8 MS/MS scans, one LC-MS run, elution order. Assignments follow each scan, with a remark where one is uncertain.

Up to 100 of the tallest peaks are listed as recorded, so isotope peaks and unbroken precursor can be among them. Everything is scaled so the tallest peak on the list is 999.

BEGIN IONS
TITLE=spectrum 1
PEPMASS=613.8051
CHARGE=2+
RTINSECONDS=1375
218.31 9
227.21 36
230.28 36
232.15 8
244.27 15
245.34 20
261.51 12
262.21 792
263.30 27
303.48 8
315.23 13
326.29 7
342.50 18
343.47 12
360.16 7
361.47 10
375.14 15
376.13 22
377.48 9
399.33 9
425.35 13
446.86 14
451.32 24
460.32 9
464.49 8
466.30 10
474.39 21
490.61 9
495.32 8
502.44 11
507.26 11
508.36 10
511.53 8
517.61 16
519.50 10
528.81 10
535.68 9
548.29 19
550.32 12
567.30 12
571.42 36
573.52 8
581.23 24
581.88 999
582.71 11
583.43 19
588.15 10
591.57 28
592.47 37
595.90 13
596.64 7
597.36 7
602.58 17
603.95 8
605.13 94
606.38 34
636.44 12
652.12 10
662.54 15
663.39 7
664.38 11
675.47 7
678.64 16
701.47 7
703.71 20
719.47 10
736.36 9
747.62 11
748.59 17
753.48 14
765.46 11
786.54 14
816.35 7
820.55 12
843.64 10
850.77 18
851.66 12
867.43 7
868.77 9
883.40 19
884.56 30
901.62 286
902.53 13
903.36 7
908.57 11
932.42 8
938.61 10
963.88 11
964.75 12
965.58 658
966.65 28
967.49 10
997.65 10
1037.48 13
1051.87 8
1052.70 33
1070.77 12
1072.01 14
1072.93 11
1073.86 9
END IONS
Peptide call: [TMT6plex]-LMTQM[Oxidation]N[Deamidated]SR
Conf.: 85%
Mods: a TMT 6/10/11-plex tag on the N-terminus, oxidation on M5 and deamidation on N6 | Formula: C46[13C]4H88N13[15N]O17S2 | Calculated mass: 1225.5998 Da | Cleavages seen: 4 of 7 | Neutral mass: 1225.596 Da | Order taken from the database: T3-N6
What each peak is: 262.21 [y2+], 884.56 [y7+], 474.39 [b2+], 965.58 [b6+], 1052.70 [b7+], 605.13 [p-H2O++], 966.65 [b6+ isotope]

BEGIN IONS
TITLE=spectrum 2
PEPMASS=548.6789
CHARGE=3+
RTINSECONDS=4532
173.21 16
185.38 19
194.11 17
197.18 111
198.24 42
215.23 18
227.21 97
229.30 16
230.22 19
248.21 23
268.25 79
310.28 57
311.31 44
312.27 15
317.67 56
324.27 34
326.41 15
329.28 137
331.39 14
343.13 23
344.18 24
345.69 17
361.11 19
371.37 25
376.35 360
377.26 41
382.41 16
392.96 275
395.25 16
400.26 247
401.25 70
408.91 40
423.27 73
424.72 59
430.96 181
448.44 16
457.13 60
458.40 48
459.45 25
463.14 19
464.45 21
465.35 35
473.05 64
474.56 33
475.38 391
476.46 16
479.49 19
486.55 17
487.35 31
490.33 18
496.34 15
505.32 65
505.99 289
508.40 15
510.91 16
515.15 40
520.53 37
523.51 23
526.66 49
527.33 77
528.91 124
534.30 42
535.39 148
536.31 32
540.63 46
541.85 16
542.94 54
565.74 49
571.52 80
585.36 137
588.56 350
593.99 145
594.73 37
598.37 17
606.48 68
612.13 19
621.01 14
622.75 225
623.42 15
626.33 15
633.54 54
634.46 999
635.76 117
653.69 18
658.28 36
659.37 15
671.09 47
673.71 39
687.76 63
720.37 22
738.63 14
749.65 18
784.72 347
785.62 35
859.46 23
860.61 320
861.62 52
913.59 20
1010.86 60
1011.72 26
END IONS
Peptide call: [TMT6plex]-PAHVPEPVLVK[TMT6plex]
Conf.: 99%
Mods: a TMT 6/10/11-plex tag on the N-terminus and a TMT 6/10/11-plex tag on K11 | Formula: C72[13C]8H132N16[15N]2O18 | Calculated mass: 1643.0176 Da | Cleavages seen: 6 of 10 | Neutral mass: 1643.015 Da | Specificity: one end was not made by the enzyme | Order taken from the database: P1-H3, P5-E6, P7-V8
What each peak is: 376.35 [y1+], 475.38 [y2+], 588.56 [y3+], 784.72 [y5+], 392.96 [y5++], 505.99 [y7++], 535.39 [b3+], 268.25 [b3++], 634.46 [b4+], 860.61 [b6+], 430.96 [b6++], 528.91 [b8++], 585.36 [b9++], 458.40 [y2-NH3+], 571.52 [y3-NH3+], 377.26 [y1+ isotope], 476.46 [y2+ isotope], 536.31 [b3+ isotope], 785.62 [y5+ isotope], 861.62 [b6+ isotope]

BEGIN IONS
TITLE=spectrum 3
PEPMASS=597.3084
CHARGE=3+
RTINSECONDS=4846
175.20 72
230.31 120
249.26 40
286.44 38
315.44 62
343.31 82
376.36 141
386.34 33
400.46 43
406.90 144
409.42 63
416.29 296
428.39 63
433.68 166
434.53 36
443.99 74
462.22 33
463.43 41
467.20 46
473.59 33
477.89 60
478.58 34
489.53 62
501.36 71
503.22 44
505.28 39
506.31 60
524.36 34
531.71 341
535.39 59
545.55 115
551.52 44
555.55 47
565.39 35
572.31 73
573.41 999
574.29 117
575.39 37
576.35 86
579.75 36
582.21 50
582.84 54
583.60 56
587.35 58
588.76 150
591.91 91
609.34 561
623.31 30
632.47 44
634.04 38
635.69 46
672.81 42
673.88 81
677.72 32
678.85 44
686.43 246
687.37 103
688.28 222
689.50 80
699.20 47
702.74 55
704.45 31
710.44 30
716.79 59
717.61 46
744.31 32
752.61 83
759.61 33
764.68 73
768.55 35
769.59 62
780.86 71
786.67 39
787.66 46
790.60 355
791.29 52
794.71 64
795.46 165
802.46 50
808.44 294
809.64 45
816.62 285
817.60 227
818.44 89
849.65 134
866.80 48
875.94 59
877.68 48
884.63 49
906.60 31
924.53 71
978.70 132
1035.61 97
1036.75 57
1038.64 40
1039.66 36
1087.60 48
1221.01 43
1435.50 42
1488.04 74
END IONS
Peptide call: [TMT6plex]-ITEIYEGTSEIQR with a sodium ion in place of a proton (+21.982 Da); the site is not settled
Conf.: 90%
Neutral mass: 1788.903 Da
What each peak is: 175.20 [y1+], 416.29 [y3+], 406.90 [y7++], 609.34 [y10++], 673.88 [y11++], 343.31 [b1+], 573.41 [b3+], 686.43 [b4+], 849.65 [b5+], 978.70 [b6+], 1035.61 [b7+], 688.28 [b10++], 808.44 [b12++], 795.46 [y7-NH3+], 545.55 [a3+], 574.29 [b3+ isotope], 687.37 [b4+ isotope], 1036.75 [b7+ isotope]

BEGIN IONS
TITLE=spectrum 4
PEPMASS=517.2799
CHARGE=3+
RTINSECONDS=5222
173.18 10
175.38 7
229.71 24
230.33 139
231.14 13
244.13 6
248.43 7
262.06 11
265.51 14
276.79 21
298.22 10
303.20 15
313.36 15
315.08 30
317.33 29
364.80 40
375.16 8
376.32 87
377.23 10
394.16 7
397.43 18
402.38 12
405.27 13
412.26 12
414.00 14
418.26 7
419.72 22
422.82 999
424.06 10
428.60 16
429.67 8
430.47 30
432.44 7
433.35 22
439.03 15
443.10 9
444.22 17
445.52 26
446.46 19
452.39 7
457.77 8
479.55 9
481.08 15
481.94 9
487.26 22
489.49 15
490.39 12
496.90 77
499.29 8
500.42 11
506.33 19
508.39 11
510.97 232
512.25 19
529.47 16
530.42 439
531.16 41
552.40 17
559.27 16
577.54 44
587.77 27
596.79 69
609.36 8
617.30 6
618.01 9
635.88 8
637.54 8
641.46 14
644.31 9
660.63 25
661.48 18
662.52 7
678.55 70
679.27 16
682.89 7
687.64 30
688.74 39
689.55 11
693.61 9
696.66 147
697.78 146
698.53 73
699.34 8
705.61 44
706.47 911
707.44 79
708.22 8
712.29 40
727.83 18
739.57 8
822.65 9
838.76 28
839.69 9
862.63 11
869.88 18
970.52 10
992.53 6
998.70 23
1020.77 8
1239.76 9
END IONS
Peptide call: [TMT6plex]-SIFEYEPGK[TMT6plex] with a sodium ion in place of a proton (+21.982 Da); the site is not settled
Conf.: 90%
Neutral mass: 1548.818 Da
What each peak is: 376.32 [y1+], 433.35 [y2+], 530.42 [y3+], 422.82 [y5++], 487.26 [y6++], 317.33 [b1+], 430.47 [b2+], 577.54 [b3+], 706.47 [b4+], 510.97 [b6++], 587.77 [b8++], 377.23 [y1+ isotope], 707.44 [b4+ isotope]

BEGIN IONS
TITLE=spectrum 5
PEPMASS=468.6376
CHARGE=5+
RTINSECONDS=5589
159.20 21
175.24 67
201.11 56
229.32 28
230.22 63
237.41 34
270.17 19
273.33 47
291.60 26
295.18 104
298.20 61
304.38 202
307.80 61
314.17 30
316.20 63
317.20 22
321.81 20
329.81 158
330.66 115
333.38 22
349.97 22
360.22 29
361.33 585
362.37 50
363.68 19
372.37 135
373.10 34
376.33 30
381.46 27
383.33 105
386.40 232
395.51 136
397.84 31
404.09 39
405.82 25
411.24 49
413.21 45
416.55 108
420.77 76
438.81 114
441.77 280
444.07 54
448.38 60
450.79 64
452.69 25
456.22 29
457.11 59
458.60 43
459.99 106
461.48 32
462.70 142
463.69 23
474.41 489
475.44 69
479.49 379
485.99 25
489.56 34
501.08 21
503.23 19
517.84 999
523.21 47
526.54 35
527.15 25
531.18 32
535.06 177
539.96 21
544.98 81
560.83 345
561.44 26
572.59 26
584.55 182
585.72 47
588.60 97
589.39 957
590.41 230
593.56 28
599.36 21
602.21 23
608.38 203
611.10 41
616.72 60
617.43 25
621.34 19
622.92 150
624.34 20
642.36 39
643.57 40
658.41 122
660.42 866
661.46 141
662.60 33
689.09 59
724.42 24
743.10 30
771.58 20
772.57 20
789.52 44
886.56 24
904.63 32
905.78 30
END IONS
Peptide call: unknown
Neutral mass: 2338.152 Da

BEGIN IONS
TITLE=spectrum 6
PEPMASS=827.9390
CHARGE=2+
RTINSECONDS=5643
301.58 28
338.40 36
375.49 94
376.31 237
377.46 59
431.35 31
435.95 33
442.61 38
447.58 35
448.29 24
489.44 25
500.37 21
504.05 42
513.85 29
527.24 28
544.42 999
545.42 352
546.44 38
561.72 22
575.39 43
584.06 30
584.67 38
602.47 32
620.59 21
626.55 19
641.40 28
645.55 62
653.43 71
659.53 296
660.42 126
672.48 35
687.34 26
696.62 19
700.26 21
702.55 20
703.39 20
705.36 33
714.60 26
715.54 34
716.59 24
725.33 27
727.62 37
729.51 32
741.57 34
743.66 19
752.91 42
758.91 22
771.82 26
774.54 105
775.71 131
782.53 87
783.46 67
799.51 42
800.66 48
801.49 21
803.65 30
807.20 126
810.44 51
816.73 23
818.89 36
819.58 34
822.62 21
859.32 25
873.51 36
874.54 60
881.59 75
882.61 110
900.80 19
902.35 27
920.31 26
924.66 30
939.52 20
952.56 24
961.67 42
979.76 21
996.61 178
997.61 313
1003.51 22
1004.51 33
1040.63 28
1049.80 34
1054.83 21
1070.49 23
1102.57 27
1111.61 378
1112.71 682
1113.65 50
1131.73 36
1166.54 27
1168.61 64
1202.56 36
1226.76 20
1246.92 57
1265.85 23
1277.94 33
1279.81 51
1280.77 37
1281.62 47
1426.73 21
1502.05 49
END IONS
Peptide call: [TMT6plex]-FFEEVN[Deamidated]DPAK[TMT6plex]
Conf.: 99%
Mods: a TMT 6/10/11-plex tag on the N-terminus, deamidation on N6 and a TMT 6/10/11-plex tag on K10 | Formula: C71[13C]8H117N13[15N]2O23 | Calculated mass: 1653.8656 Da | Cleavages seen: 7 of 9 | Neutral mass: 1653.863 Da | Order taken from the database: F1-F2, P8-A9
What each peak is: 376.31 [y1+], 544.42 [y3+], 659.53 [y4+], 774.54 [y5+], 873.51 [y6+], 1131.73 [y8+], 653.43 [b3+], 782.53 [b4+], 881.59 [b5+], 996.61 [b6+], 1111.61 [b7+], 1279.81 [b9+], 545.42 [y3+ isotope], 660.42 [y4+ isotope], 1280.77 [b9+ isotope]

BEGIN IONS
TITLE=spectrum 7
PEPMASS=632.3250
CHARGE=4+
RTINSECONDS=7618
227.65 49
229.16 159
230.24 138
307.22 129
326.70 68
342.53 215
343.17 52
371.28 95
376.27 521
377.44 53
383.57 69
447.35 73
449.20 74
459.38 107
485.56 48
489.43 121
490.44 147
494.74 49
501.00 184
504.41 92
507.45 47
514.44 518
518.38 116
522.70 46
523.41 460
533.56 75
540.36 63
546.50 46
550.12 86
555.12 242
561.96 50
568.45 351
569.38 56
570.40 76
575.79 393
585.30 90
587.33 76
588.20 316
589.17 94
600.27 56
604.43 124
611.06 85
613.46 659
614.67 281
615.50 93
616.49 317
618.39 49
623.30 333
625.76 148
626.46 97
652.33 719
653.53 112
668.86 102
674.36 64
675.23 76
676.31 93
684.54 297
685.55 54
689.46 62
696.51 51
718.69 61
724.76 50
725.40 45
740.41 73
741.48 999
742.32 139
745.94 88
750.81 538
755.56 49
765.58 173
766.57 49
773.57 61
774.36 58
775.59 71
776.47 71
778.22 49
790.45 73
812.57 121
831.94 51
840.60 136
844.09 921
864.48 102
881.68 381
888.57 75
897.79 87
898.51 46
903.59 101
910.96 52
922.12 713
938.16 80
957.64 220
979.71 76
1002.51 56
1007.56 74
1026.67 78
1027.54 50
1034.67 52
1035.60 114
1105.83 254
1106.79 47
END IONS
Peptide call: [TMT6plex]-AVNVAGVGEPGEVTDVIEM[Oxidation]K[TMT6plex] plus a calcium ion in place of two protons (+37.947 Da), site not determined
Conf.: 90%
Neutral mass: 2525.271 Da
What each peak is: 376.27 [y1+], 523.41 [y2+], 652.33 [y3+], 864.48 [y5+], 979.71 [y6+], 490.44 [y6++], 750.81 [y11++], 844.09 [y13++], 922.12 [y15++], 957.64 [y16++], 514.44 [b3+], 613.46 [b4+], 684.54 [b5+], 741.48 [b6+], 840.60 [b7+], 1026.67 [b9+], 831.94 [b15++], 881.68 [b16++], 938.16 [b17++], 812.57 [a7+], 765.58 [y4+ or b14-H2O++], 377.44 [y1+ isotope], 653.53 [y3+ isotope], 685.55 [b5+ isotope], 742.32 [b6+ isotope], 1027.54 [b9+ isotope]

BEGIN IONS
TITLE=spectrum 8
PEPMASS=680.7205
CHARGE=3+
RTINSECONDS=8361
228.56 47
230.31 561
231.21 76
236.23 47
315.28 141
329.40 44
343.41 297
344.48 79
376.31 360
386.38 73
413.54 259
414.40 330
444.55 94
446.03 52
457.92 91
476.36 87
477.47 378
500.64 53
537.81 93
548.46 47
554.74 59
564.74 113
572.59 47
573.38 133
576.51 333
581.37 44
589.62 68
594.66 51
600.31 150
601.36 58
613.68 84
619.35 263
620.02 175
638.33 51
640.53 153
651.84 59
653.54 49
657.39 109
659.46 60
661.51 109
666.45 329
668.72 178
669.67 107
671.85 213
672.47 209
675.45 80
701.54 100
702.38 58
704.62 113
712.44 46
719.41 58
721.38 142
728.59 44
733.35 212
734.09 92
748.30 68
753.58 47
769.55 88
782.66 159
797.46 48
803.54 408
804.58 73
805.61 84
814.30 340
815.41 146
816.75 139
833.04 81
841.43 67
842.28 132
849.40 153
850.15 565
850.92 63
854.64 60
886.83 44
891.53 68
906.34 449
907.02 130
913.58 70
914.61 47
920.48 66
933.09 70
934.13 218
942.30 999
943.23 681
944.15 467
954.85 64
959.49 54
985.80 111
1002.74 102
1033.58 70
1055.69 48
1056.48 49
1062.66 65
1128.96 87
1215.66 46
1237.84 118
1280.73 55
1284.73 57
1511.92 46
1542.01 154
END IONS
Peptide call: [TMT6plex]-LAWTNVATEVQVTK[TMT6plex] with a sodium ion in place of a proton (+21.982 Da) (unlocalised)
Conf.: 90%
Neutral mass: 2039.140 Da
What each peak is: 376.31 [y1+], 477.47 [y2+], 576.51 [y3+], 704.62 [y4+], 803.54 [y5+], 1055.69 [y7+], 613.68 [y9++], 721.38 [y11++], 814.30 [y12++], 849.40 [y13++], 343.41 [b1+], 414.40 [b2+], 701.54 [b4+], 457.92 [b6++], 985.80 [b7+], 1237.84 [b9+], 619.35 [b9++], 733.35 [b11++], 782.66 [b12++], 833.04 [b13++], 661.51 [y10-H2O++], 797.46 [b5-H2O+], 315.28 [a1+], 386.38 [a2+], 702.38 [b4+ isotope], 804.58 [y5+ isotope]

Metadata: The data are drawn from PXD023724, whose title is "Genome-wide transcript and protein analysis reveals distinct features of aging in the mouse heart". This one is from Mus musculus. Conditions of this sample: strain: Diversity Outbred; material: heart; mixed in run: 10 mice of ages 6, 12 and 18 months, both sexes. Proteolysis: trypsin. Acquisition: CID on Orbitrap Fusion. MS2 resolution: low (0.5 m/z tolerance).